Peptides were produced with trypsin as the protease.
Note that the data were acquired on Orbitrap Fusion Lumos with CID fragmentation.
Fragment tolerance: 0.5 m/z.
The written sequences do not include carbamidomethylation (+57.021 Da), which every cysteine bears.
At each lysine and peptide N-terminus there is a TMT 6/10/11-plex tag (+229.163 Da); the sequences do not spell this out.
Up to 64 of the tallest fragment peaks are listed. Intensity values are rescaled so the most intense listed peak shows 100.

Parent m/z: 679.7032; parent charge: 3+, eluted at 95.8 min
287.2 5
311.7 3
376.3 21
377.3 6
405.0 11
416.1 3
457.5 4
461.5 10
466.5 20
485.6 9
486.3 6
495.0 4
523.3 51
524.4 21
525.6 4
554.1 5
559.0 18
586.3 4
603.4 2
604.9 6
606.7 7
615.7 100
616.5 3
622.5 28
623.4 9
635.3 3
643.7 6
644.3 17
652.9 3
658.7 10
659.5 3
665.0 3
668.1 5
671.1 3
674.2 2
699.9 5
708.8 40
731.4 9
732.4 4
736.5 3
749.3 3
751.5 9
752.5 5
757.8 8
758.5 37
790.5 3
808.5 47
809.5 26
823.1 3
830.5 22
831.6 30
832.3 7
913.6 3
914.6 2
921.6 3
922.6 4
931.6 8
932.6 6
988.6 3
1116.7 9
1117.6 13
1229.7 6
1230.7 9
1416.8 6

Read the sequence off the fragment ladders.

The precursor m/z of 679.7032 at charge 3+ translates to a neutral mass of 2036.088 Da.

y series (read from the C-terminus; start 19.018, water plus a proton):
y1 376.3: +357.3 = K(+229.16)
y2 523.3: +147.0 = perhaps F, or M(+15.99)
y3 622.5: +99.2 = V
y4 751.5: +129.0 = E
y5 808.5: +57.0 = G
y6 921.6: +113.1 = L/I
From the last y ion up to MH+: 1115.5 = an unassigned stretch

Here is the b series, read from the N-terminus and starting from a proton (1.007):
b? 731.4: +730.4 = an unassigned stretch
b? 830.5: +99.1 = V
b? 931.6: +101.1 = T
b? 988.6: +57.0 = G
b? 1116.7: +128.1 = Q
b? 1229.7: +113.0 = L/I

These steps get as far as {730.4}VTGQLGEV{147.0}K, leaving the gaps open. Read L as L or I.

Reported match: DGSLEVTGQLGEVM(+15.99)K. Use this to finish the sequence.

(+229.16)-DGSLE weighs 730.370, for the gap of 730.4.
M(+15.99) weighs 147.035, for the gap of 147.0.
Whole peptide: calculated 2036.087 Da, measured 2036.088.

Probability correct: 0.99
Identified fragments:
311.7 y3 2+
376.3 y1
377.3 y1 iso1
405.0 y5 2+
461.5 y6 2+
466.5 b7 2+
495.0 b8 2+
523.3 y2
524.4 y2 iso1
554.1 y8 2+
559.0 b9 2+
615.7 b10 2+
622.5 y3
623.4 y3 iso1
708.8 b12 2+
731.4 b5
732.4 b5 iso1
751.5 y4
752.5 y4 iso1
790.5 y5-H2O
808.5 y5
809.5 y5 iso1
830.5 b6
831.6 b14 2+
913.6 b7-H2O
921.6 y6
931.6 b7
932.6 b7 iso1
988.6 b8
1116.7 b9
1229.7 b10